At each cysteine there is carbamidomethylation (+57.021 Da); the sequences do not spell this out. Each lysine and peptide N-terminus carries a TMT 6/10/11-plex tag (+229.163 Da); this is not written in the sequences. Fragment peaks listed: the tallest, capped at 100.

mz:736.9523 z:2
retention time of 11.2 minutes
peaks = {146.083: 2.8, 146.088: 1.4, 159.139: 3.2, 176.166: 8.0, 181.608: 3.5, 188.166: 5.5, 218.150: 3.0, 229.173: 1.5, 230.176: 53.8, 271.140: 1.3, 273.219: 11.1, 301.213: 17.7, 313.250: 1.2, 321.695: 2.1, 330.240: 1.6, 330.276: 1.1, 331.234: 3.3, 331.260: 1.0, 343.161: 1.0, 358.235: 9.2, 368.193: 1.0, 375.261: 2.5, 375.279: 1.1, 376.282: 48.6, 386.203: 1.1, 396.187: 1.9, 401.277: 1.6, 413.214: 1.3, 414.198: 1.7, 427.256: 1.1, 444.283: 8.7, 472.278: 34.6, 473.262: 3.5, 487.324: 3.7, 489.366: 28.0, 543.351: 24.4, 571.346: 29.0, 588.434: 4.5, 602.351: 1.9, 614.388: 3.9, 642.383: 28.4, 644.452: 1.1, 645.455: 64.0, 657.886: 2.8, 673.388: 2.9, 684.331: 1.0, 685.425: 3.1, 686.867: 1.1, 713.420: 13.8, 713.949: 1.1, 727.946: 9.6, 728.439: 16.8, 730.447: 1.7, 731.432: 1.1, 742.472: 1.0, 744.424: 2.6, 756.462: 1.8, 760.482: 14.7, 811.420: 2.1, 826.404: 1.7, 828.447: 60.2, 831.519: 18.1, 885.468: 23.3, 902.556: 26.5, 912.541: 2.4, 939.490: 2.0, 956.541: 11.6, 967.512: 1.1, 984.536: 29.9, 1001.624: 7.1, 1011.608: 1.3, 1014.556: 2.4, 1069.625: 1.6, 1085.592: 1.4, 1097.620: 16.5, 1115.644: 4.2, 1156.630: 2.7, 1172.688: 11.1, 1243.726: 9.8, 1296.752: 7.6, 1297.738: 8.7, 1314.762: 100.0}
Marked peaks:
y1 +K	376.282
y2 +I	489.366
y3 +V	588.434
y4 +G	645.455
y5 +D	760.482
y6 +A	831.519
y7 +A	902.556
y8 +V	1001.624
y10 +GN	1172.688
b1 +A	301.213
b2 +G	358.235
b3 +N	472.278
b4 +V	571.346
b5 +A	642.383
b6 +A	713.420
b7 +D	828.447
b8 +G	885.468
b9 +V	984.536
b10 +I	1097.620
y5-H2O	742.472
b7-NH3	811.420
b9-NH3	967.512
a1	273.219
a2	330.240
a3	444.283
a4	543.351
a5	614.388
a6	685.425
a9	956.541
a10	1069.625
parent-H2O++	727.946
parent-NH3++	728.439
internal-GNV	271.140
internal-ADGV	343.161
Assignment: AGNVAADGVIK [0.99]
Modified residues: only the fixed ones
Formula: C59[13C]8H115N15[15N]2O19
Precursor mass error: +9.2 ppm
Intensity explained: 68%
Bonds covered: 10 of 10
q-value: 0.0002
From protein: Elongation factor Ts (tsf, P0A6P3)
Measured neutral mass: 1471.890 Da

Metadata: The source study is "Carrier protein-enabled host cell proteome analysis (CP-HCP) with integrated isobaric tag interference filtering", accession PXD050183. Sample origin: Escherichia coli. Sample conditions: strain: DH5-alpha; material: cell lysate digest; medium: LB broth. Digested with trypsin. The fragmentation method was HCD, and the measurements were made on Orbitrap Fusion.